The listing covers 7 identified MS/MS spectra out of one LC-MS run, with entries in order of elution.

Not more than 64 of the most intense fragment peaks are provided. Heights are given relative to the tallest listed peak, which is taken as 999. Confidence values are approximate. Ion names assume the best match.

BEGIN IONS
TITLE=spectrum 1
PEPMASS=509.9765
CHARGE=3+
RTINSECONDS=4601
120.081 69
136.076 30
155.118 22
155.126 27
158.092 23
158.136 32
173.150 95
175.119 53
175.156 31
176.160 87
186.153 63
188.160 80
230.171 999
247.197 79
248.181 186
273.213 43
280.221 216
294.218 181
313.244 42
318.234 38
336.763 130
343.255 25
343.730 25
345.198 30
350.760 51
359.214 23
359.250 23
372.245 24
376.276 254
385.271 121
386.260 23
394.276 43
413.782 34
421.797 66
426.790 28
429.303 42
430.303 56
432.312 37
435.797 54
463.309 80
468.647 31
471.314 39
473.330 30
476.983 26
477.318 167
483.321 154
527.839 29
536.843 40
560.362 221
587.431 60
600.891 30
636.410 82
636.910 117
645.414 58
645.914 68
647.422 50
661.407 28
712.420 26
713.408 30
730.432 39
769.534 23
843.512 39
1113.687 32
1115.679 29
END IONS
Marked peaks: 230.171 (cleaved tag); 294.218 (b1^2+); 350.760 (b2^2+); 359.250 (y1-17); 376.276 (y1); 385.271 (b3-98^2+); 435.797 (b4-98^2+); 463.309 (y2); 477.318 (precursor-98^3+); 527.839 (b6-98^2+); 560.362 (y3); 587.431 (b1); 661.407 (y4); 730.432 (y5-98); 769.534 (b3-98); 843.512 (y6-98)
Putative IDs:
#1 (tmt)-K(tmt)LS(ph)TPSK(tmt) (probable)
#2 (tmt)-K(tmt)LST(ph)PSK(tmt) (unlikely)

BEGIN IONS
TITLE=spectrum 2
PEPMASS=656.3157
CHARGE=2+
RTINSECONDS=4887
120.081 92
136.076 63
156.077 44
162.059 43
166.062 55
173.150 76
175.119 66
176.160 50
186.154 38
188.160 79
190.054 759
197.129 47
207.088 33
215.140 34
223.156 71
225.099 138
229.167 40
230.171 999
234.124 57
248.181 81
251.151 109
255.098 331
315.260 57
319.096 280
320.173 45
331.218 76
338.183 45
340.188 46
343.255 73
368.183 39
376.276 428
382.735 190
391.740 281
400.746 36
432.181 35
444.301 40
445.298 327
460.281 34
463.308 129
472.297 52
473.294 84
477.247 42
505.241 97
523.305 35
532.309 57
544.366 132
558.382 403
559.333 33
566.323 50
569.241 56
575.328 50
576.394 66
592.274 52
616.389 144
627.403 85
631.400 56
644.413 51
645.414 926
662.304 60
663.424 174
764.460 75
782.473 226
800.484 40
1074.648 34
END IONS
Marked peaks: 162.059 (a1); 190.054 (b1); 223.156 (internal LH-28); 230.171 (cleaved tag); 251.151 (internal LH); 255.098 (b2-64); 319.096 (b2); 368.183 (b3-64); 376.276 (y1); 391.740 (y5-98^2+); 432.181 (b3); 445.298 (y2-18); 463.308 (y2); 505.241 (b4-64); 558.382 (y3-18); 569.241 (b4); 576.394 (y3); 645.414 (y4-98); 782.473 (y5-98)
Putative IDs:
#1 (ac)-M(ox)ELHS(ph)LSK(tmt) (confident)

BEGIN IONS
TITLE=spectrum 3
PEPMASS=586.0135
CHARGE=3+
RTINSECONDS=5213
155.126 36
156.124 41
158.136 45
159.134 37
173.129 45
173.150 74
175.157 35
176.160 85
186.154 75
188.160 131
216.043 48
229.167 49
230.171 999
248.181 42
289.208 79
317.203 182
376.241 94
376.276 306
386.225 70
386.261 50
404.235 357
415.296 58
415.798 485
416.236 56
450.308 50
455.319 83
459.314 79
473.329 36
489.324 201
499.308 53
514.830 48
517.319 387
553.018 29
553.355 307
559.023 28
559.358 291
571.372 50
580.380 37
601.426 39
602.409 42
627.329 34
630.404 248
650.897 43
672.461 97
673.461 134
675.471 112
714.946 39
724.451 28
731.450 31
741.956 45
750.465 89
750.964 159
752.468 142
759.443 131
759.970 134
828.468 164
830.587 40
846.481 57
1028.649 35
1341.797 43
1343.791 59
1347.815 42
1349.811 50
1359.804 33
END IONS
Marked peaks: 230.171 (cleaved tag); 289.208 (a1); 317.203 (b1); 376.241 (a2); 376.276 (y1); 386.225 (b2-18); 404.235 (b2); 415.798 (y3^2+); 450.308 (y4-98^2+); 455.319 (internal PK(tmt)); 489.324 (a3); 499.308 (b3-18); 514.830 (y5-98^2+); 517.319 (b3); 553.355 (precursor-98^3+); 571.372 (y6-98^2+); 602.409 (a4); 630.404 (b4); 731.450 (a5); 759.443 (b5); 828.468 (b6-98); 830.587 (y3); 1028.649 (y5-98)
Putative IDs:
#1 (tmt)-SSILES(ph)PK(tmt)K(tmt) (confident)

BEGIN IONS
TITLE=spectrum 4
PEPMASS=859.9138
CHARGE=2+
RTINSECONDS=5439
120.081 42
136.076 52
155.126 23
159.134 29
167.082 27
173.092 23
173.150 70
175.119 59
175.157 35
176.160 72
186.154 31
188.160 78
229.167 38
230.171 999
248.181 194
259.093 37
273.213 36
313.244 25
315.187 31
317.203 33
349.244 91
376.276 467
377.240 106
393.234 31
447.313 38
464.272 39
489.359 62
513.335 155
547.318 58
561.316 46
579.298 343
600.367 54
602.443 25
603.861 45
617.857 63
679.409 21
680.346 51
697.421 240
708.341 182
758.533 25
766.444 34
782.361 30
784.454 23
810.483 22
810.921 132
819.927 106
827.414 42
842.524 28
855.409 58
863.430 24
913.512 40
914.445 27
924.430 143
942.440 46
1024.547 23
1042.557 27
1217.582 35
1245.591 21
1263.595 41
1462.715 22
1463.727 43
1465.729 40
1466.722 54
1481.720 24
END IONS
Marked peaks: 120.081 (immonium F); 230.171 (cleaved tag); 349.244 (a1); 376.276 (y1); 377.240 (b1); 464.272 (b2); 513.335 (y2); 579.298 (b3); 600.367 (y3); 679.409 (y4-18); 680.346 (a4); 697.421 (y4); 708.341 (b4); 766.444 (y5-98); 810.921 (precursor-98^2+); 827.414 (a5); 855.409 (b5); 913.512 (y6-98); 924.430 (b6-98); 1042.557 (y7-98)
Putative IDs:
#1 (tmt)-FSDEFS(ph)PSHK(tmt) (confident)

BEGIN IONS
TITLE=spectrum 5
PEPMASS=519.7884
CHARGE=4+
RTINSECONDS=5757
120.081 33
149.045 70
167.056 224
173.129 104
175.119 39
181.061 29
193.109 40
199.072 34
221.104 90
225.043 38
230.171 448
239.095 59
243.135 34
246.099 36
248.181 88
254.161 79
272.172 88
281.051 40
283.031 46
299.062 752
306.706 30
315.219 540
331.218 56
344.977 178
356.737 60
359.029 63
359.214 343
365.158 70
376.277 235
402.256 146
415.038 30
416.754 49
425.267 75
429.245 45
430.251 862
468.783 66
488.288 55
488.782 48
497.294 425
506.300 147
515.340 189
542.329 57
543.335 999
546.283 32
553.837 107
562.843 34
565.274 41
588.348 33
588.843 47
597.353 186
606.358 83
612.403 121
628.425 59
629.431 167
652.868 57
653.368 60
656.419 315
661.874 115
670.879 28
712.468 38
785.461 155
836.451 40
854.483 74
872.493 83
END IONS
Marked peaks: 230.171 (cleaved tag); 243.135 (internal LE); 254.161 (internal PR); 306.706 (y3-17^2+); 315.219 (y3^2+); 331.218 (a1); 356.737 (y4-98^2+); 359.214 (b1); 376.277 (y1); 402.256 (a2); 425.267 (y5-98^2+); 430.251 (b2); 468.783 (y6-98^2+); 497.294 (y7-98^2+); 515.340 (a3); 543.335 (b3); 546.283 (y7^2+); 553.837 (y8-98^2+); 597.353 (y9-98^2+); 612.403 (y3-17); 628.425 (a4); 629.431 (y3); 656.419 (b4); 661.874 (y10-98^2+); 712.468 (y4-98); 785.461 (b5); 854.483 (b6-18); 872.493 (b6)
Putative IDs:
#1 (tmt)-EALLESLGSHT(ph)PRK(tmt) (confident)

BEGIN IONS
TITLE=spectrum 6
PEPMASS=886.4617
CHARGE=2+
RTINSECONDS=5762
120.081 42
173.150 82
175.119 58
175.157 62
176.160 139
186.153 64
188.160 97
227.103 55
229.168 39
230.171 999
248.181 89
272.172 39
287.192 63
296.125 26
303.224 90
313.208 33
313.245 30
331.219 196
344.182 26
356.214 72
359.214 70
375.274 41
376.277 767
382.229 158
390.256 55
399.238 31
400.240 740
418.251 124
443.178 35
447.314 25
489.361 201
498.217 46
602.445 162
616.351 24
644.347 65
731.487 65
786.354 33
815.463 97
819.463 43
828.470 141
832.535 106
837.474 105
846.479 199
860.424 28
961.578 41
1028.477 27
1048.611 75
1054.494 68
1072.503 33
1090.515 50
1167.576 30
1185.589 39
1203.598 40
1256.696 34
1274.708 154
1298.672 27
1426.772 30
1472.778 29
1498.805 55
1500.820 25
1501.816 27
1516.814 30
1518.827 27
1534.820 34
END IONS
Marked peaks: 227.103 (internal PE); 230.171 (cleaved tag); 303.224 (a1); 331.219 (b1); 344.182 (internal TEL); 376.277 (y1); 400.240 (b2-98); 443.178 (internal PESE); 489.361 (y2); 498.217 (b2); 602.445 (y3); 731.487 (y4); 832.535 (y5); 837.474 (precursor-98^2+); 961.578 (y6); 1048.611 (y7); 1072.503 (b8-98); 1185.589 (b9-98); 1256.696 (y9-18); 1274.708 (y9); 1298.672 (b10-98)
Putative IDs:
#1 (tmt)-TS(ph)PESETELIK(tmt) (probable)

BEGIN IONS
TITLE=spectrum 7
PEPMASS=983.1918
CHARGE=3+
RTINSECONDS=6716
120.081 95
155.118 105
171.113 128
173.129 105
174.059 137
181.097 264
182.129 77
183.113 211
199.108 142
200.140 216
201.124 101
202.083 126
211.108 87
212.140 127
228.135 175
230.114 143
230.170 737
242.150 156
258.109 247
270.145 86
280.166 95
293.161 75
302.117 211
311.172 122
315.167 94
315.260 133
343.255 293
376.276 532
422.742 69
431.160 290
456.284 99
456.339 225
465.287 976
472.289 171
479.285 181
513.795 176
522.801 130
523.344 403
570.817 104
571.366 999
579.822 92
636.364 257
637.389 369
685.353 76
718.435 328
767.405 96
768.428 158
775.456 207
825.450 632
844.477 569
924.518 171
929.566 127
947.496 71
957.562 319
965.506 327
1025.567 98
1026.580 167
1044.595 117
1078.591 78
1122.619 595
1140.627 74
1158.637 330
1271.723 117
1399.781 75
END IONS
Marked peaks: 120.081 (immonium F); 171.113 (internal PT-28); 173.129 (internal LS-28); 181.097 (internal PT-18); 183.113 (internal LS-18); 199.108 (internal PT); 200.140 (internal NL-28); 201.124 (internal LS); 202.083 (internal SN); 228.135 (internal NL); 230.114 (internal TQ); 230.170 (cleaved tag); 242.150 (internal LQ); 315.167 (internal LSN); 315.260 (a1); 343.255 (b1); 376.276 (y1); 456.339 (b2); 523.344 (y2); 571.366 (b3); 637.389 (y3); 718.435 (b4); 768.428 (y4); 775.456 (b5); 825.450 (y5); 844.477 (b6-98); 924.518 (y6); 957.562 (b7-98); 1025.567 (y7); 1044.595 (b8-98); 1122.619 (y8); 1158.637 (b9-98); 1271.723 (b10-98); 1399.781 (b11-98)
Putative IDs:
#1 (tmt)-LLDFGS(ph)LSNLQVTQPTVGMNFK(tmt) (confident)

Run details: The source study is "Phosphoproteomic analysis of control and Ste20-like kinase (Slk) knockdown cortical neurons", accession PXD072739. The biological material was derived from Mus musculus. The digestion used trypsin. Precursors were fragmented using HCD; instrument: Q Exactive.